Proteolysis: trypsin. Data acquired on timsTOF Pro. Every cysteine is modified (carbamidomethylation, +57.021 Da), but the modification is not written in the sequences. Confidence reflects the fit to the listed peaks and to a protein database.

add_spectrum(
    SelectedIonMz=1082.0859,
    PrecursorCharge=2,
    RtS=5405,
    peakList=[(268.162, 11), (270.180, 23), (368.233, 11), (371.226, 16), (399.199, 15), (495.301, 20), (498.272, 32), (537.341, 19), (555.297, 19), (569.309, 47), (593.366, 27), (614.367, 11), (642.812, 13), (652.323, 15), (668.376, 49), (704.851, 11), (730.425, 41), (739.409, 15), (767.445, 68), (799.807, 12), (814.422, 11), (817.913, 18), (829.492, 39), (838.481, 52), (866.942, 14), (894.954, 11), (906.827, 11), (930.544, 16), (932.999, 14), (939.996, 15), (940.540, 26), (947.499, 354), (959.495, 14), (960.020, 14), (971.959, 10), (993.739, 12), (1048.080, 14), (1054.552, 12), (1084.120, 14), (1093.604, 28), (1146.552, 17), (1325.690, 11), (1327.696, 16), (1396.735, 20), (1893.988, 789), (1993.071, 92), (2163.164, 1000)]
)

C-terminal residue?
K (lysine).

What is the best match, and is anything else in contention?
AVVPGLMVATMYTVHVYALK - 99%

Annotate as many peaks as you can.
270.180 -> b3, 498.272 -> internal PGLMV, 537.341 -> b6, 569.309 -> internal PGLMVA, 593.366 -> y5, 668.376 -> b7, 730.425 -> y6, 739.409 -> y13-H2O++, 767.445 -> b8, 829.492 -> y7, 838.481 -> b9, 930.544 -> y8, 947.499 -> y17++, 1093.604 -> y9, 1325.690 -> y11, 1396.735 -> y12, 1893.988 -> y17, 1993.071 -> y18, 2163.164 -> precursor

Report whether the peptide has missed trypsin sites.
No missed sites.

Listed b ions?
b3, b6, b7, b8 and b9.

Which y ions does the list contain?
y5, y6, y7, y8, y9, y11, y12, y17 and y18.

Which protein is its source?
Fibronectin (LOC106593628, A0ABM3D587, Salmo salar), residues 1882 to 1901; the same sequence is also encoded elsewhere (other genes: 3).